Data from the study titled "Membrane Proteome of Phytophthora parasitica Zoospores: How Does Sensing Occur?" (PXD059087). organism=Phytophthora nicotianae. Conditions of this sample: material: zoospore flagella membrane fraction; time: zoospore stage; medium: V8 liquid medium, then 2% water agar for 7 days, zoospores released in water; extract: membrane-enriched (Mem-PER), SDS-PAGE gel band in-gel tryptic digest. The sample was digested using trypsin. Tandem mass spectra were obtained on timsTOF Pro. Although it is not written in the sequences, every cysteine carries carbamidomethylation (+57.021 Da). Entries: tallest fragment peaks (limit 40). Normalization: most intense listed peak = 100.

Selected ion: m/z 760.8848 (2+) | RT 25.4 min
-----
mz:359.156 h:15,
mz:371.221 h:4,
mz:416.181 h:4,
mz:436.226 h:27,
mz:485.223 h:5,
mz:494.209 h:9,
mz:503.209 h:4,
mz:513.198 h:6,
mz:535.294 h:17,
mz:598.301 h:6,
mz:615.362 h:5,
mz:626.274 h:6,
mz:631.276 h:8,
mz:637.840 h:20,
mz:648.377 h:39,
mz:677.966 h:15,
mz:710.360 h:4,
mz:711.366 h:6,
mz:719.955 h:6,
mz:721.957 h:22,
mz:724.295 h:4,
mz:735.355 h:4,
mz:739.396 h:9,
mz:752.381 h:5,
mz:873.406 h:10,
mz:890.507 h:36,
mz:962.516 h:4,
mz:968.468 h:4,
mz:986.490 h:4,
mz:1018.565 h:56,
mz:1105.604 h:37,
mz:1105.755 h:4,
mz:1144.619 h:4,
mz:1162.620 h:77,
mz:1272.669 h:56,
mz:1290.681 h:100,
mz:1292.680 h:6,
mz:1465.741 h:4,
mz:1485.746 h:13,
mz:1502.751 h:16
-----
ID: TEQGSGAEILVTGMK (0.99)
Modifications: none | Elemental formula: C63H109N17O24S | Calculated mass: 1519.7552 Da | Error: -0.1 ppm | Bonds covered: 9 of 14 | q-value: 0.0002 | Source protein: ATP synthase subunit beta (AM587_10013144, W2GK80) | Taxon: Phytophthora nicotianae | Observed mass: 1519.755 Da
Fragment matches: {"b3": 359.156, "b4": 416.181, "y4": 436.226, "b5": 503.209, "y5": 535.294, "b7": 631.276, "y6": 648.377, "y14++": 710.360, "precursor-NH3++": 752.381, "b9": 873.406, "y8": 890.507, "b10-H2O": 968.468, "b10": 986.490, "y10": 1018.565, "y11": 1105.604, "y12-H2O": 1144.619, "y12": 1162.620, "y13-H2O": 1272.669, "y13": 1290.681}